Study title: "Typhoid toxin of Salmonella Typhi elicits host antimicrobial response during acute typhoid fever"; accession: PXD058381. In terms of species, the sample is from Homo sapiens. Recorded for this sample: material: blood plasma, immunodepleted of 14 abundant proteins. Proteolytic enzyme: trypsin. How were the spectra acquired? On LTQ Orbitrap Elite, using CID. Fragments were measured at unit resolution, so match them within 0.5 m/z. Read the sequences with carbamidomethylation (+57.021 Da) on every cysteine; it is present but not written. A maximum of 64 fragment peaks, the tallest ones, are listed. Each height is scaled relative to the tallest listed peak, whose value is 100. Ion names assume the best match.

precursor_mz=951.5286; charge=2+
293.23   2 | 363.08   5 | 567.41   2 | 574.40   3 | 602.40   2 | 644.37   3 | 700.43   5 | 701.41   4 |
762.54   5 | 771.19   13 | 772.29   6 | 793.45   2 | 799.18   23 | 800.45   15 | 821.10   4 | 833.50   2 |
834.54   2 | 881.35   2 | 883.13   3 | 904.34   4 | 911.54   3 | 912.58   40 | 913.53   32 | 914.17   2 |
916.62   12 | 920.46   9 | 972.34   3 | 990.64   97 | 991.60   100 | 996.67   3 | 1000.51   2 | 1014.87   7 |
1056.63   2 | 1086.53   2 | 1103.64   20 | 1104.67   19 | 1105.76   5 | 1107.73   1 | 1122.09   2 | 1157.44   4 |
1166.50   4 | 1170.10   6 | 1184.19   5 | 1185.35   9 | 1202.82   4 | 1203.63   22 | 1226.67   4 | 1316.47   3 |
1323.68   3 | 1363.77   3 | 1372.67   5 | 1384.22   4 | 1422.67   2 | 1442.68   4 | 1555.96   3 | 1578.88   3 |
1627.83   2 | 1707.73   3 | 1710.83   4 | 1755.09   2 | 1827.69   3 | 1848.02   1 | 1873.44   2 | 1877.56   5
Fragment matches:
990.64  y9
1103.64  y10
1202.82  y11
1372.67  y13
771.19  y15²⁺
700.43  b7
799.18  b8
912.58  b9
1442.68  b14
1555.96  b15
991.60  b10-H2O
1710.83  b17-NH3
Possible peptides:
- (+27.99)-FSVPAGIVIPSFQALTAR, toss-up, 40%
Measured neutral mass: 1901.043 Da